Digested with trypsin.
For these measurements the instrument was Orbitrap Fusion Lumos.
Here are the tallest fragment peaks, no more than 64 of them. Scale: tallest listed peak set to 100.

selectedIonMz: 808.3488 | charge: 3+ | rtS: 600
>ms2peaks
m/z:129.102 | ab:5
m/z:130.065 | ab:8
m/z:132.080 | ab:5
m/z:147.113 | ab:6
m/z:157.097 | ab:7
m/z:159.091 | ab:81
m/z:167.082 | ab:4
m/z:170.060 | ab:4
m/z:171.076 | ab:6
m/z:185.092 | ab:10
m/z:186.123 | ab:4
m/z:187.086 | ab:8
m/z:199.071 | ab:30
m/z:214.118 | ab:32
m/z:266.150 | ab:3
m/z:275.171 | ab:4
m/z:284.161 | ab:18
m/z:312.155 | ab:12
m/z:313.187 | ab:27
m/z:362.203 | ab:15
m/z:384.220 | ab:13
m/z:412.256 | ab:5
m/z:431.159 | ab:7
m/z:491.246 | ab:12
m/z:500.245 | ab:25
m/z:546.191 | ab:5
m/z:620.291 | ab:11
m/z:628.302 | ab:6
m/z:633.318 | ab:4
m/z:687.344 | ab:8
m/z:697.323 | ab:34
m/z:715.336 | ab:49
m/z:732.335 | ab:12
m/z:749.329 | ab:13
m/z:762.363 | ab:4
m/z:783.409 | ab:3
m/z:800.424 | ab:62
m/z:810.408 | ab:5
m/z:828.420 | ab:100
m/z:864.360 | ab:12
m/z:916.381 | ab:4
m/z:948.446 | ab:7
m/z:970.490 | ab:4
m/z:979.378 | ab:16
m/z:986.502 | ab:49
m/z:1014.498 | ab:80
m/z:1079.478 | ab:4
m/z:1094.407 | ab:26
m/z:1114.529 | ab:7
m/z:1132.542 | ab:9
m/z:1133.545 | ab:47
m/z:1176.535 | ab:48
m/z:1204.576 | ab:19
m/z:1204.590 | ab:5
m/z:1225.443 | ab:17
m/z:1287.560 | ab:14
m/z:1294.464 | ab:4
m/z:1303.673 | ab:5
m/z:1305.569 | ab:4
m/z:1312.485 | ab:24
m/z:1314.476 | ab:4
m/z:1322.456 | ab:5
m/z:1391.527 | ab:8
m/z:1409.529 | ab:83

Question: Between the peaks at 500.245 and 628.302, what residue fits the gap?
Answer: Observed 128.057, residue mass 128.059, matched to glutamine (Q).

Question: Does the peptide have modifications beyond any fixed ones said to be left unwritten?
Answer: None.

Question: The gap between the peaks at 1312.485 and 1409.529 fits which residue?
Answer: They sit 97.044 apart, and that matches proline (P) (residue mass 97.053).

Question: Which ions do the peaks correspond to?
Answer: y(1)-H2O at 129.102, y(1) at 147.113, PS-CO internal at 157.097, immonium W at 159.091, PS-H2O internal at 167.082, PS internal at 185.092, y(3) at 275.171, y(4) at 362.203, PSMD internal at 431.159, y(5) at 491.246, b(4) at 500.245, y(6) at 620.291, b(5) at 628.302, a(6) at 687.344, b(6)-H2O at 697.323, b(6) at 715.336, y(7) at 749.329, a(7) at 800.424, b(7)-H2O at 810.408, b(7) at 828.420, y(8) at 864.360, y(9) at 979.378, a(8) at 986.502, b(8) at 1014.498, y(10) at 1094.407, y(11) at 1225.443, y(12)-H2O at 1294.464, y(12) at 1312.485, y(13)-H2O at 1391.527, y(13) at 1409.529

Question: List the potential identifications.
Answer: RVEDQSIWPSMDDDEEESGAK (prob. 0.99)

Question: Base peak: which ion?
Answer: The peak at m/z 828.420 is b(7): the first 7 residues (RVEDQSI), charge 1+.

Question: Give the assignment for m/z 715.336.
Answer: m/z 715.336 = b(6); the first 6 residues (RVEDQS), charge 1+.